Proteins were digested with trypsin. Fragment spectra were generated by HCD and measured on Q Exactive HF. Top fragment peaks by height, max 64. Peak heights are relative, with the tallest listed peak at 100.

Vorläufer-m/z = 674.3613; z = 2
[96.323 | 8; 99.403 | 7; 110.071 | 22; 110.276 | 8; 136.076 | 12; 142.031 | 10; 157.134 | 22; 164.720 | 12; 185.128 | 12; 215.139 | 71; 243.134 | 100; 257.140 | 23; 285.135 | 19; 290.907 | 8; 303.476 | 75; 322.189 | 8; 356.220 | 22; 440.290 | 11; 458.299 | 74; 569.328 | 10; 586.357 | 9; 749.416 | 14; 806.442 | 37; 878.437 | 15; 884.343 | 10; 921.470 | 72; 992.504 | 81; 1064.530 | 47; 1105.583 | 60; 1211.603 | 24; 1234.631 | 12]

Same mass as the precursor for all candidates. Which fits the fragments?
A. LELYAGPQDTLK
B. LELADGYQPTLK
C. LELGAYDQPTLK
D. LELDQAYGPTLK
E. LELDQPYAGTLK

Candidate B.

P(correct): 99%
Peak labels:
458.299: y4
586.357: y5 +Q
749.416: y6 +Y
806.442: y7 +G
921.470: y8 +D
992.504: y9 +A
1105.583: y10 +L
1234.631: y11 +E
243.134: b2 +LE
356.220: b3 +L
440.290: y4-18
569.328: y5-17
215.139: a2
157.134: internal LA-28
185.128: internal LA
136.076: imm Y